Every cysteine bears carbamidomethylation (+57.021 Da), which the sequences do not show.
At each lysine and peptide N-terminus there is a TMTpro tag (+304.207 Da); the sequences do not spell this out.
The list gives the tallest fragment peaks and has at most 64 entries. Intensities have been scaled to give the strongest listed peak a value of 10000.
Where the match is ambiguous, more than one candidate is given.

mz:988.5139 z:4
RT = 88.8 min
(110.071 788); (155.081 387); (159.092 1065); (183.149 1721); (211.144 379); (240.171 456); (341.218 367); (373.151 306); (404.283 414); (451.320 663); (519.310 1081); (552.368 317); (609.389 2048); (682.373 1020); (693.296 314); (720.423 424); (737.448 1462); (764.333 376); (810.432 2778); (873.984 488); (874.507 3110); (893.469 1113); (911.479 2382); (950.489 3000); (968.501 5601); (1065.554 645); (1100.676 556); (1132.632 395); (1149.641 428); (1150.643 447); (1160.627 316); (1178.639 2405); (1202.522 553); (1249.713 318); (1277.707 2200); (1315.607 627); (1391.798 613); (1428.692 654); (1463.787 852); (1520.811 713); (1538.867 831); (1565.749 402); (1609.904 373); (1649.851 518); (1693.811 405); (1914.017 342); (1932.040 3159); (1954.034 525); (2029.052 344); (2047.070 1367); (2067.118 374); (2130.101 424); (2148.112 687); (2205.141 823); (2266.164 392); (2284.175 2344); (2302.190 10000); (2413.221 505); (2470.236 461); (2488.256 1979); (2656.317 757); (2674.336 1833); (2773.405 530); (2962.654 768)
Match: VDYQTGPIVWGEPGTN[+0.9840]GQHAFYQLIHQGTK (confidence 95%)
Modifications: deamidation on N16
Monoisotopic mass: 3950.0248 Da
Precursor error: +0.4 ppm
Organism: Rattus norvegicus
Precursor neutral mass: 3950.026 Da
Order not shown by the fragments: G17-Q18, Y22-Q23
Assigned peaks: 110.071 = imm. H | 155.081 = int(GP) | 159.092 = imm. W | 183.149 = int(PI-CO) | 211.144 = int(PI) | 373.151 = int(WGE) | 404.283 = b1 | 451.320 = y1 | 519.310 = b2 | 552.368 = y2 | 609.389 = y3 | 682.373 = b3 | 720.423 = y4-NH3 | 737.448 = y4 | 810.432 = b4 | 873.984 = y12++ | 874.507 = y5 | 893.469 = b5-H2O | 911.479 = b5 | 950.489 = b6-H2O | 968.501 = b6 | 1065.554 = b7 | 1100.676 = y7 | 1150.643 = a8 | 1160.627 = b8-H2O | 1178.639 = b8 | 1249.713 = a9 | 1277.707 = b9 | 1391.798 = y9 | 1463.787 = b10 | 1520.811 = b11 | 1538.867 = y10 | 1609.904 = y11 | 1649.851 = b12 | 1914.017 = y14-H2O | 1932.040 = y14 | 2029.052 = y15-H2O | 2047.070 = y15 | 2130.101 = y16-H2O | 2148.112 = y16 | 2205.141 = y17 | 2284.175 = y18-H2O | 2302.190 = y18 | 2470.236 = y20-H2O | 2488.256 = y20 | 2656.317 = y21-H2O | 2674.336 = y21 | 2773.405 = y22

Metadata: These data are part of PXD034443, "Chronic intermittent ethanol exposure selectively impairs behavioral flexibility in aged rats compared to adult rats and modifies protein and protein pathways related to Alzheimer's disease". Sample organism: Rattus norvegicus. Sample details: material: hippocampus; time: young adult (8 weeks old at start); tmt mix: ethanol gavage and water gavage rats; fraction: 12. The peptides result from digestion with trypsin. Instrument used: Q Exactive HF.